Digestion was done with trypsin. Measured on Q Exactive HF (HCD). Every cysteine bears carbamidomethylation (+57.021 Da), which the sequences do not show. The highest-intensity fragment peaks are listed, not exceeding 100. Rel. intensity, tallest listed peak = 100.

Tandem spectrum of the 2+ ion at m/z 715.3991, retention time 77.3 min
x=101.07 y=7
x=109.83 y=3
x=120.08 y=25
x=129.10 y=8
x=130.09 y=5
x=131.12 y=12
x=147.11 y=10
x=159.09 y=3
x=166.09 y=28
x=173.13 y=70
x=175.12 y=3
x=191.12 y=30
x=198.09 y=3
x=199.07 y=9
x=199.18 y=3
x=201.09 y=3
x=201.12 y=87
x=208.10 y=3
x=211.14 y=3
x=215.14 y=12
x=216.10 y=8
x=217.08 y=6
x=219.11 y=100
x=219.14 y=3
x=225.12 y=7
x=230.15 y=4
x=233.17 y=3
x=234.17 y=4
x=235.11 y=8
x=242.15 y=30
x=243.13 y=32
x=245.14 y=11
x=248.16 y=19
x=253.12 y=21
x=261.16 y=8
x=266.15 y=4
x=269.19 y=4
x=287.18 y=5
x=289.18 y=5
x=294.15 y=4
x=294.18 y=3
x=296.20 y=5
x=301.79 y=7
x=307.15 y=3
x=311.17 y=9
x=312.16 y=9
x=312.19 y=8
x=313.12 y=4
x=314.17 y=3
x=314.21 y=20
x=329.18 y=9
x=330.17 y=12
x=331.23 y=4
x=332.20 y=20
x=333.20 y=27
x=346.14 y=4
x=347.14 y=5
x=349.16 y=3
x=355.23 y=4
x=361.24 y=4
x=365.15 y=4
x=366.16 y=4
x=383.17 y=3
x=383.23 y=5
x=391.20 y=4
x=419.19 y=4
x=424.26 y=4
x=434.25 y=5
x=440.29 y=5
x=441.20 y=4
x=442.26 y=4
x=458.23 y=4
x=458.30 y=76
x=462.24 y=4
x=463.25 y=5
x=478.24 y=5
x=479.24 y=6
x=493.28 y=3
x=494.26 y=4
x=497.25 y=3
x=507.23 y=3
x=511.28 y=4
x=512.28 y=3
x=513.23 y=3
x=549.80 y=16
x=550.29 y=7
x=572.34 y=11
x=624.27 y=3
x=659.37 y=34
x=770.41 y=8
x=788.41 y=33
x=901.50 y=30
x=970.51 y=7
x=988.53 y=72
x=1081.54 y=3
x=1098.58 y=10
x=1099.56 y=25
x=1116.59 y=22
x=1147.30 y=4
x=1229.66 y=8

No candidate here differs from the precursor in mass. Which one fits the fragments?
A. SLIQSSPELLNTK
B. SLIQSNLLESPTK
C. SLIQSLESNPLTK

Candidate C. Matching b and y ions: 9 for A, 9 for B and 14 for C.

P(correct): 99%
Fragment matches: y1 (147.11) | y2 (248.16) | y3 (361.24) | y4 (458.30) | y5 (572.34) | y6 (659.37) | y7 (788.41) | y8 (901.50) | y9 (988.53) | y10 (1116.59) | y11 (1229.66) | b2 (201.12) | b3 (314.21) | b4 (442.26) | y1-H2O (129.10) | y1-NH3 (130.09) | y2-H2O (230.15) | y4-H2O (440.29) | y7-H2O (770.41) | y10-H2O (1098.58) | y10-NH3 (1099.56) | y10-H2O++ (549.80) | y10-NH3++ (550.29) | b3-H2O (296.20) | b4-H2O (424.26) | b5-H2O (511.28) | b5-NH3 (512.28) | a2 (173.13) | internal-QS-H2O (198.09) | internal-ES-H2O (199.07) | internal-PL (211.14) | internal-LT (215.14) | internal-QS (216.10) | internal-ES (217.08) | internal-LE-H2O (225.12) | internal-IQ (242.15) | internal-LE (243.13) | internal-PLT-H2O (294.18) | internal-IQS-H2O (311.17) | internal-SLE-H2O (312.16) | internal-PLT (312.19) | internal-IQS (329.18) | internal-SLE (330.17) | internal-LIQ (355.23) | imm. Q (101.07)